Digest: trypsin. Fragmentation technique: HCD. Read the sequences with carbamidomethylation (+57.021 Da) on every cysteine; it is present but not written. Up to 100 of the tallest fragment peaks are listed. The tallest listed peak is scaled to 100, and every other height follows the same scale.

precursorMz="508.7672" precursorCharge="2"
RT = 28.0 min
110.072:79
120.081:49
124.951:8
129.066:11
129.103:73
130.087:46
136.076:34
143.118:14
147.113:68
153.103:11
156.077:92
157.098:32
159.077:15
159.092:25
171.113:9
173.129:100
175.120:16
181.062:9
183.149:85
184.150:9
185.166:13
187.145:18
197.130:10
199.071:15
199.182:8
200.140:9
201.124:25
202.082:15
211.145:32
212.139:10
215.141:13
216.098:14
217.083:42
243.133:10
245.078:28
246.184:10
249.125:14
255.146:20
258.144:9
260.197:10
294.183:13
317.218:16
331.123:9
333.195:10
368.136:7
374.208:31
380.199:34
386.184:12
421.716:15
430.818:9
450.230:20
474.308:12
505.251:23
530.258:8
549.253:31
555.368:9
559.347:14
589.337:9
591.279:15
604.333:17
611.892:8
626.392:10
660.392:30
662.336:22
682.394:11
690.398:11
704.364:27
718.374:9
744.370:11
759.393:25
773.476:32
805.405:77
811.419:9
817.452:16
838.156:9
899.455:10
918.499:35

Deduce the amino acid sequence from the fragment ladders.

The precursor at m/z 508.7672, charge 2+, has a neutral mass of 1015.520 Da.

The y-ion series, read from the C-terminus, with a start of 19.018 (water plus a proton):
y1 156.077: +137.059 = H
y2 255.146: +99.069 = V
y3 386.184: +131.038 = M
y4 549.253: +163.069 = Y
y5 662.336: +113.083 = L/I
y6 759.393: +97.057 = P
Gap from the last y ion to MH+: 257.13 = a gap, perhaps A + W, or E + K, or R + T

Beginning at a proton (1.007), read the b ions from the N-terminus:
b 157.098: +156.091 = a gap, perhaps R, or G + V
b 258.144: +101.046 = T

Sequence with mass gaps: <gap 156.091>TPLYMVH. Any L could be I.

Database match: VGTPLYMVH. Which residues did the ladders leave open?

The gap of 156.091 is VG, calculated 156.090.
Total: 1015.516 Da calculated, 1015.520 Da from the precursor.

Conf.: near certain
Fragment assignments:
  110.07 imm(H)
  129.10 a2
  136.08 imm(Y)
  156.08 y1
  157.10 b2
  255.15 y2
  258.14 b3
  374.21 int. PLY
  380.20 y6(2+)
  386.18 y3
  421.72 y7-H2O(2+)
  450.23 y8-H2O(2+)
  505.25 int. PLYM
  549.25 y4
  662.34 y5
  744.37 b7-H2O
  759.39 y6
  899.46 y8-H2O